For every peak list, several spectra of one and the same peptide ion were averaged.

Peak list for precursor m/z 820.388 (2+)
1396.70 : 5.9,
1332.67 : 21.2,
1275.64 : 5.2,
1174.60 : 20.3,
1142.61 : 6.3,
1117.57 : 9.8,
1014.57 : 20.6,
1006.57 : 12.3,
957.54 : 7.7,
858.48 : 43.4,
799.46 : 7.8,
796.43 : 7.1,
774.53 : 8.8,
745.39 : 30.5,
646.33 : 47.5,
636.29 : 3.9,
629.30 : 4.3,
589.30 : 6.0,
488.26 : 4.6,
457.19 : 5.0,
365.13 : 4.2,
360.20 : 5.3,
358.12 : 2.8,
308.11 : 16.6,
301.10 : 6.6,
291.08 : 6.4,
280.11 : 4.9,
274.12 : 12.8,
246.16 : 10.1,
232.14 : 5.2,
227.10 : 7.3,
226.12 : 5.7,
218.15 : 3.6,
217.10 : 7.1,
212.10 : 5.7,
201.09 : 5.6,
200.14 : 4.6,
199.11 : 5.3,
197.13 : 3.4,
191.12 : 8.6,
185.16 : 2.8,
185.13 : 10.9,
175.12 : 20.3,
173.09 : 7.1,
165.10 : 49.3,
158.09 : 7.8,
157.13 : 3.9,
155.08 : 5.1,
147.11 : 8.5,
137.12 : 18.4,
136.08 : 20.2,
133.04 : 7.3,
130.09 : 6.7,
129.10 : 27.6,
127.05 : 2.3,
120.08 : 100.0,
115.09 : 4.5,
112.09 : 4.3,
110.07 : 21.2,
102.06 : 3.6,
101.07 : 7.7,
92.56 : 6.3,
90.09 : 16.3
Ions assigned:
175.12  y1 +R
232.14  y2 +G
360.20  y3 +Q
488.26  y4 +Q
589.30  y5 +T
646.33  y6 +G
745.39  y7 +V
858.48  y8 +L
957.54  y9 +V
1014.57  y10 +G
1117.57  y11 +C
1174.60  y12 +G
1275.64  y13 +T
1332.67  y14 +G
308.11  b2 +FC[Carbamidomethyl]
365.13  b3 +G
158.09  y1-17
629.30  y6-17
280.11  a2
101.07  imm Q
112.09  imm R-17
120.08  imm F
133.04  imm C(cam)
Ranking: {"FC[Carbamidomethyl]GTGCGVLVGTQQGR": "very strong, 99%"}
Chemical formula: C67H110N22O22S2; Calculated monoisotopic mass: 1638.7606 Da; Cleavages seen: 14 of 15; Protein match: Periplasmic nitrate reductase (napA, P33937); Organism: Escherichia coli; Order not shown by the fragments: F1-C2

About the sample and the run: Taxonomy: Escherichia coli. Fragmentation by HCD.